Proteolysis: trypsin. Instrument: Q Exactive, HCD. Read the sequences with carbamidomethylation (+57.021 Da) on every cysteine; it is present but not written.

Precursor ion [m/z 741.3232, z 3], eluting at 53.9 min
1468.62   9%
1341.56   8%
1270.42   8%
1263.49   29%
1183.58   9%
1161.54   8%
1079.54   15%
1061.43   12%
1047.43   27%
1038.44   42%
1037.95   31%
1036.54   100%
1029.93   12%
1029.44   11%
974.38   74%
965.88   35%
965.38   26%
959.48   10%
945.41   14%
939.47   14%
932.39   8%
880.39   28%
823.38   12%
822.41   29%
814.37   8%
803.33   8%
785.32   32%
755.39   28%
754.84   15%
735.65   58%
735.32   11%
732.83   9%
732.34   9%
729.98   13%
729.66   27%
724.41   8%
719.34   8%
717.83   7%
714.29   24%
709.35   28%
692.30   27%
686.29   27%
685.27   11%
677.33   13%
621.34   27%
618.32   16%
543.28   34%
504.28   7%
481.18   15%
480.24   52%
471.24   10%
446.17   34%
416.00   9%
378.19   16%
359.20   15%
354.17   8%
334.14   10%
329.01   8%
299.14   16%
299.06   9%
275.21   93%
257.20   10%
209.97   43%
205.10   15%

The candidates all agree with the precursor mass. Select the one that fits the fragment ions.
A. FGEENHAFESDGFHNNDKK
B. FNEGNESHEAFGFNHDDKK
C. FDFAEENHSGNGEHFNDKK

The peptide is FGEENHAFESDGFHNNDKK (A). Matching b and y ions: 21 for A, 4 for B and 5 for C.

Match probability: 0.99
Annotated peaks:
ion	m/z
b2+	205.10
y2-H2O+	257.20
y2+	275.21
b3+	334.14
y6++	378.19
y8-H2O++	471.24
y8++	480.24
internal HNND	481.18
y4+	504.28
y5+	618.32
a6+	686.29
y18+++	692.30
b6+	714.29
prec-H2O+++	735.32
prec-NH3+++	735.65
y13++	754.84
y6+	755.39
b7+	785.32
y14-H2O++	814.37
y14++	823.38
y15++	880.39
b8+	932.39
y8+	959.48
b17-H2O++	965.38
b17-NH3++	965.88
b17++	974.38
b18-H2O++	1029.44
b18-NH3++	1029.93
y18++	1037.95
b18++	1038.44
b9+	1061.43
y10+	1161.54
b11+	1263.49